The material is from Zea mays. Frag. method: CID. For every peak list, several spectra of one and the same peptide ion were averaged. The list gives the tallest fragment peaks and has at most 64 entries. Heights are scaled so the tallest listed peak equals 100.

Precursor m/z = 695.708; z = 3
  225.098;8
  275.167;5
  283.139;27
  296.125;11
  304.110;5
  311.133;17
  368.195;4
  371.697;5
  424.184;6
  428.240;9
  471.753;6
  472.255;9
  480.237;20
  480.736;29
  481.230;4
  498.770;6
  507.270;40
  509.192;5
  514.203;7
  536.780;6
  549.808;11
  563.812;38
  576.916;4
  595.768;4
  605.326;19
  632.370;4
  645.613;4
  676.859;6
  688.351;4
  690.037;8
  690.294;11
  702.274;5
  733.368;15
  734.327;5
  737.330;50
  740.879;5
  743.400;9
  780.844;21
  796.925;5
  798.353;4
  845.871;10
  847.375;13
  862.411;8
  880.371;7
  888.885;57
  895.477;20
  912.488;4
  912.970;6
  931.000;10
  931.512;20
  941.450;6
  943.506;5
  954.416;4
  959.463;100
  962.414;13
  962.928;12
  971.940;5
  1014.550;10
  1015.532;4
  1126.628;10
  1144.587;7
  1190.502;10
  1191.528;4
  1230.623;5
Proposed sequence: SHAPLVHLSALPEGTVVDSR
How sure: near certain, 99%
Other possibilities: none close
Formula: C91H149N27O29
Theoretical neutral mass: 2084.1015 Da
Matched intensity: 46%
Marked peaks: y7 (733.37), y8 (862.41), y9 (959.46), y9²⁺ (480.24), y10²⁺ (536.78), y12 (1230.62), y14²⁺ (740.88), y17²⁺ (895.48), y18²⁺ (931.00), b2 (225.10), b3 (296.13), b6 (605.33), b7²⁺ (371.70), b8²⁺ (428.24), b9²⁺ (471.75), b10²⁺ (507.27), b11 (1126.63), b11²⁺ (563.81), b13²⁺ (676.86), b18²⁺ (912.49), y9-H2O (941.45), y18²⁺ iso1 (931.51)